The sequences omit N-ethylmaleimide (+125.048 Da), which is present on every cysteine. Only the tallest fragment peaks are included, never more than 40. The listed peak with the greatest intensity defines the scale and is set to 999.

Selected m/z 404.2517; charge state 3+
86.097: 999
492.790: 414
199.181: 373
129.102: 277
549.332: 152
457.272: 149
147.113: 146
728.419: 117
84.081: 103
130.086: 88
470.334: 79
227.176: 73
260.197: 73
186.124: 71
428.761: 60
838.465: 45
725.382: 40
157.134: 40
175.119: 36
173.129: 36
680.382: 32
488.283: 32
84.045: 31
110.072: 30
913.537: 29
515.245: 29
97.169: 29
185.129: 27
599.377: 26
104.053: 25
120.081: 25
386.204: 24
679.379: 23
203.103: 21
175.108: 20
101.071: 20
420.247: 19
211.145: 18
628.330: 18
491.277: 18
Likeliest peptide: LLAGKEEPLLK [0.99]
Mods: none; Molecular formula: C56H99N13O16; Precursor mass error: -0.0 ppm; Intensity explained: 89%; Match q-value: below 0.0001; Protein: Protein transport protein Sec31A (Sec31, A0A0B4LEZ1); Protein's organism: Drosophila melanogaster; Residues the ladder does not order: none
Interpreted peaks: {"y1": 147.113, "y2": 260.197, "y4": 470.334, "y5": 599.377, "y6": 728.419, "y7 2+": 428.761, "y8": 913.537, "y8 2+": 457.272, "y9 2+": 492.790, "y10 2+": 549.332, "b2": 227.176, "b8": 838.465, "y1-H2O": 129.102, "y1-NH3": 130.086, "y7-NH3 2+": 420.247, "a2": 199.181, "internal LA-CO": 157.134, "internal LA": 185.129, "internal GK": 186.124, "internal PL": 211.145, "internal AGKE": 386.204, "immonium E-H2O": 84.045, "immonium K-NH3": 84.081, "immonium L/I": 86.097}

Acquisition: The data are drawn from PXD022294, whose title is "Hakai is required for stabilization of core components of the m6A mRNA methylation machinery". The biological material was derived from Drosophila melanogaster. Digestion: trypsin. Instrument: Q Exactive Plus; fragmentation: HCD.